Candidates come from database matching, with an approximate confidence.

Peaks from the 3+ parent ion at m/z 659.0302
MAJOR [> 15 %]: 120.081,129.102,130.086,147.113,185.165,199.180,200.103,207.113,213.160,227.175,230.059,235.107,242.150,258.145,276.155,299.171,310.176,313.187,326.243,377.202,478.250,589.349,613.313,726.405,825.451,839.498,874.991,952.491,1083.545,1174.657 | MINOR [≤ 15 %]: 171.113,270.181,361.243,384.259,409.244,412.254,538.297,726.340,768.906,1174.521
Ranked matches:
#1 ILVLGAAVMM(+15.99)ENKPMTLK | about even, 45%
#2 ILVLGAAVM(+15.99)MENKPMTLK | less likely, 35%
#3 ILVLGAAVMMENKPM(+15.99)TLK | less likely, 10%
The doubt is over which residue is modified.
Organism: Homo sapiens
Fragment ions (top candidate): 129.102 is y1-18, 130.086 is y1-17, 147.113 is y1, 199.180 is a2, 200.103 is internal-GAA, 227.175 is b2, 242.150 is internal-LGA, 270.181 is internal-VLG, 299.171 is internal-GAAV, 313.187 is internal-LGAA, 326.243 is b3, 361.243 is y3

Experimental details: The origin of the sample is Homo sapiens. Experimental condition: clinical group: histologically normal; time: adult; material: adrenal gland; extract: SDS-PAGE gel protein fractionation; method: gel fractionation, LTQ Orbitrap Elite; fraction: 10. Fragmentation by HCD.